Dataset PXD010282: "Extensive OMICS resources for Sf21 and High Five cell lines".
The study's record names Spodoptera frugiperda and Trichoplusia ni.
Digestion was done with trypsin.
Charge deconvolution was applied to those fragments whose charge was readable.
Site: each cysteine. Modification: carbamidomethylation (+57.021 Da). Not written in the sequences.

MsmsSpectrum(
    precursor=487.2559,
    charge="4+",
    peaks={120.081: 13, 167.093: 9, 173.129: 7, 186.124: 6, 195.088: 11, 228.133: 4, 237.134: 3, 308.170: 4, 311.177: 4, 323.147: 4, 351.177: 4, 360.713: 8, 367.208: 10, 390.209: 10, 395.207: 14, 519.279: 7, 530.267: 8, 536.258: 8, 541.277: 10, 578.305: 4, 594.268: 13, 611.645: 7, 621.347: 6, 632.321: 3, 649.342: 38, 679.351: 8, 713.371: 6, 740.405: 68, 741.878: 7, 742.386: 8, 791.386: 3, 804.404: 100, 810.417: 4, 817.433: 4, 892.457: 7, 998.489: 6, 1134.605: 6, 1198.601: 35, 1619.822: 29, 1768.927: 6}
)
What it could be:
* INVHGGAVSLGHPIGM(+15.99)SGAR (medium, 70%)
* VNIHGGAVSLGHPIGM(+15.99)SGAR (very low, 25%)
The evidence is split between these peptides.
Neutral mass: 1944.994 Da
Fragment ions (best match): HG-CO internal (167.093); HG internal (195.088); b2 (228.133); VH internal (237.134); LGH internal (308.170); HGGA internal (323.147); NVH internal (351.177); y4 (390.209); SLGH internal (395.207); y6-CH4SO (530.267); b6 (578.305); y6 (594.268); y19^3+ (611.645); a7 (621.347); b7-NH3 (632.321); b7 (649.342); y15^2+ (713.371); y8-CH4SO (740.405); y16^2+ (741.878); y16^2+ 13C (742.386); y8 (804.404); y17^2+ (810.417); b9-H2O (817.433); y10 (998.489); y12-CH4SO (1134.605); y12 (1198.601); y17 (1619.822); y19-CH4SO (1768.927)